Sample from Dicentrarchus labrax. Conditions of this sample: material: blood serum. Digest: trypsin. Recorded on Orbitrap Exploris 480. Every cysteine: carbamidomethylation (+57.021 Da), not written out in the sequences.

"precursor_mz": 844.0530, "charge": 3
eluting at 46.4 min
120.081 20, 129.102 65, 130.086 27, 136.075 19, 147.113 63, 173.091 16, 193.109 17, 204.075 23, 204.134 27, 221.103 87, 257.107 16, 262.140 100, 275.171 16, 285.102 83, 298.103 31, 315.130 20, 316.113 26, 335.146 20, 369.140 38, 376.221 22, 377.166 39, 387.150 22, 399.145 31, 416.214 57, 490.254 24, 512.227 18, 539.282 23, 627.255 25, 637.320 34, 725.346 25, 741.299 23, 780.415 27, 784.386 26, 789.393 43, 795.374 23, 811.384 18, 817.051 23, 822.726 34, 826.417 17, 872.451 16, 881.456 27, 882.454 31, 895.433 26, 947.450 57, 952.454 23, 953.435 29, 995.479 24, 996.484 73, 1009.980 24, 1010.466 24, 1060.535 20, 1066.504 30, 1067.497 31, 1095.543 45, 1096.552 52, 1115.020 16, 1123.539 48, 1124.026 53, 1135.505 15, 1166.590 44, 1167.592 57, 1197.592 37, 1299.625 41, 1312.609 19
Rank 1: M[+15.9949]HNIDNPDKHDHIYFFLDDK
Posterior probability: 99%
Modified residues: oxidation on M1; Molecular formula: C113H160N30O35S; Calculated mass: 2529.1383 Da; Error: -0.4 ppm; Share of listed intensity explained: 52%; Bond coverage: 17 of 19; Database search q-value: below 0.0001; Neutral mass: 2529.137 Da
Fragment matches: imm. F 120.081; y1-H2O+ 129.102; y1-NH3+ 130.086; imm. Y 136.075; y1+ 147.113; b2-CH4SO+ 221.103; a2+ 257.107; y2+ 262.140; b2+ 285.102; b3-CH4SO+ 335.146; y3+ 377.166; b3+ 399.145; y4+ 490.254; b4+ 512.227; b5+ 627.255; y5+ 637.320; y11++ 725.346; b6+ 741.299; y6+ 784.386; y12++ 789.393; precursor-CH4SO+++ 822.726; y14++ 895.433; y7+ 947.450; y15++ 952.454; y8+ 1060.535; y17++ 1066.504; y18-NH3++ 1115.020; y18++ 1123.539; y9+ 1197.592; y10+ 1312.609